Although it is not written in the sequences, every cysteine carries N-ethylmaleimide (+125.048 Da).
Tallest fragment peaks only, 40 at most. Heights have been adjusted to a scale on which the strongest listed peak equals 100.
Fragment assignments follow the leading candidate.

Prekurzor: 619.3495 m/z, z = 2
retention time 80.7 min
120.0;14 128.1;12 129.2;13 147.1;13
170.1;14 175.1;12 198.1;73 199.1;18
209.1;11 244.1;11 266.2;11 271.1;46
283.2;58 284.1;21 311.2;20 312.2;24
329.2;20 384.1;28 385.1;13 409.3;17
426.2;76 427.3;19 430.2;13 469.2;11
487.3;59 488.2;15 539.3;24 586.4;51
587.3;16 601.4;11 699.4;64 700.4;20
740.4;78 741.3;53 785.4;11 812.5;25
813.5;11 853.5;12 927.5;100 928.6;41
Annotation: 175.1 (y1 +R), 329.2 (y3 +PG), 430.2 (y4 +T), 487.3 (y5 +G), 586.4 (y6 +V), 699.4 (y7 +L), 812.5 (y8 +I), 927.5 (y9 +D), 198.1 (b2 +[+26.0157]-NG), 311.2 (b3 +I), 426.2 (b4 +D), 539.3 (b5 +I), 312.2 (y3-NH3), 469.2 (y5-H2O), 409.3 (b4-NH3), 170.1 (a2), 283.2 (a3), 427.3 (b4 isotope), 488.2 (y5 isotope), 587.3 (y6 isotope), 700.4 (y7 isotope), 813.5 (y8 isotope), 928.6 (y9 isotope)
Plausible peptides:
1) [+26.0157]-NGIDILVGTPGR, 85%
Neutral mass: 1236.684 Da

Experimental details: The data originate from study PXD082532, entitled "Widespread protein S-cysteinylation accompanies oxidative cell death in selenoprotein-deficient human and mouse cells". Species listed for the study: Homo sapiens and Mus musculus. Sample conditions: extract: in-gel tryptic digest. Proteolysis: trypsin. Fragmentation by HCD; spectra measured on Orbitrap Fusion Lumos. Fragment masses are of low resolution, good to about 0.5 m/z.